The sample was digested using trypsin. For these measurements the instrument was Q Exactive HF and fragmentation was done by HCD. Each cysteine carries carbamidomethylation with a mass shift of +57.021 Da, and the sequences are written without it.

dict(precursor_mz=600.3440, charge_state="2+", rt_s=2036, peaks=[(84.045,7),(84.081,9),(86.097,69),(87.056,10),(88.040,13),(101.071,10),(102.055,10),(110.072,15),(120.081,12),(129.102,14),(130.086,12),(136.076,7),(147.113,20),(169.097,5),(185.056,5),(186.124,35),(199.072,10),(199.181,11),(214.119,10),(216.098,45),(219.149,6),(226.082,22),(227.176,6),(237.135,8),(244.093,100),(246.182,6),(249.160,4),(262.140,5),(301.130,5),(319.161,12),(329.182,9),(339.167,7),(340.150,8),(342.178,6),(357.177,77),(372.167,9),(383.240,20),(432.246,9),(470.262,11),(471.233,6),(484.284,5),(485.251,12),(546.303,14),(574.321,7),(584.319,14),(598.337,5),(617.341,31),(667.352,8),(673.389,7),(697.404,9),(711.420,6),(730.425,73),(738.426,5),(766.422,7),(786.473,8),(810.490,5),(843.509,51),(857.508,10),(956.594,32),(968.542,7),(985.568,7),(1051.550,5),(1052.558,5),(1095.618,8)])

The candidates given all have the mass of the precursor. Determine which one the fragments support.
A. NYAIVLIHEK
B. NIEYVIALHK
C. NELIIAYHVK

C - NELIIAYHVK. Tally of matched b and y ions: 1 for A, 3 for B and 11 for C.

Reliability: secure
Labelled peaks: 147.113 y1, 246.182 y2, 383.240 y3, 546.303 y4, 617.341 y5, 730.425 y6, 843.509 y7, 956.594 y8, 244.093 b2, 357.177 b3, 470.262 b4, 129.102 y1-H2O, 130.086 y1-NH3, 226.082 b2-H2O, 339.167 b3-H2O, 340.150 b3-NH3, 87.056 a1, 216.098 a2, 329.182 a3, 199.181 internal LI-CO, 227.176 internal LI, 237.135 internal HV, 301.130 internal YH, 372.167 internal AYH, 471.233 internal AYHV, 485.251 internal IAYH, 84.045 imm. E-H2O, 84.081 imm. K-NH3, 86.097 imm. L/I, 102.055 imm. E, 110.072 imm. H, 136.076 imm. Y
Apparently also in the isolation window: NVQALVENLAK (2+), giving 214.119 b2, 342.178 b3, 574.321 y5, 673.389 y6, 786.473 y7, 857.508 y8, 985.568 y9